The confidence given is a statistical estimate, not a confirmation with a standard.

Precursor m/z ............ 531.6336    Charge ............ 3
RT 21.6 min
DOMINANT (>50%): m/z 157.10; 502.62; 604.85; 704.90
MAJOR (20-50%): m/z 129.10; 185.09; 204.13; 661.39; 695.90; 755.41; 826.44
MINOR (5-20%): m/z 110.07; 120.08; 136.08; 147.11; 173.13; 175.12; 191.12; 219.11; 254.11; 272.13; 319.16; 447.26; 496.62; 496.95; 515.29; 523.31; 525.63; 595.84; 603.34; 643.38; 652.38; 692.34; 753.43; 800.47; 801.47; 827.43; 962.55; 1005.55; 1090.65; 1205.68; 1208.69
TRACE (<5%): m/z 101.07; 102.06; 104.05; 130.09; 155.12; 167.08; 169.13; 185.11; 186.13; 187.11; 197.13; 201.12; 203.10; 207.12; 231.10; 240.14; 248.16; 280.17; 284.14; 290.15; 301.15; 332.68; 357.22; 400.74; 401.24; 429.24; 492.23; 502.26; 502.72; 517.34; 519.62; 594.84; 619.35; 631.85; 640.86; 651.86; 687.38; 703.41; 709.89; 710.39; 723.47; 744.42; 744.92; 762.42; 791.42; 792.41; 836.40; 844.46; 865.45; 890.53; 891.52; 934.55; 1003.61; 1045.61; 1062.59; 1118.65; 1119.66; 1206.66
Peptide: SPSIYVRFPVKDGK (99%)
Modifications: none
Bond coverage: 10 of 13
Order not fixed by the main ion series: V6-F8, P9-V10
Fragment assignments: 120.08 Imm-F, 129.10 y(1)-H2O, 130.09 y(1)-NH3, 136.08 Imm-Y, 147.11 y(1), 157.10 a(2), 167.08 b(2)-H2O, 169.13 int PV-CO, 173.13 int SI-CO, 185.09 b(2), 186.13 y(2)-H2O, 187.11 y(2)-NH3, 197.13 int PV, 201.12 int SI, 204.13 y(2), 254.11 b(3)-H2O, 272.13 b(3), 301.15 y(3)-H2O, 319.16 y(3), 429.24 y(4)-H2O, 447.26 y(4), 502.62 y(13)+++, 523.31 y(9)++, 525.63 prec-H2O+++, 595.84 y(10)-H2O++, 604.85 y(10)++, 643.38 y(6), 652.38 y(11)-H2O++, 661.39 y(11)++, 695.90 y(12)-H2O++, 704.90 y(12)++, 744.42 y(13)-H2O++, 744.92 y(13)-NH3++, 753.43 y(13)++, 1045.61 y(9), 1208.69 y(10)

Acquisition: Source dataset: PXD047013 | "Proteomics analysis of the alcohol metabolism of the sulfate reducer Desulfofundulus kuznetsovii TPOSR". Taxon: Desulfofundulus sp. TPOSR. Conditions of this sample: strain: TPOSR (DSM 110707); genome: GCF_011393055.1; material: cells; treatment: lactate (20 mM) as electron donor; time: mid-exponential phase. The proteins underwent trypsin digestion. Peptides were fragmented with HCD and the spectra were recorded on Orbitrap Exploris 480.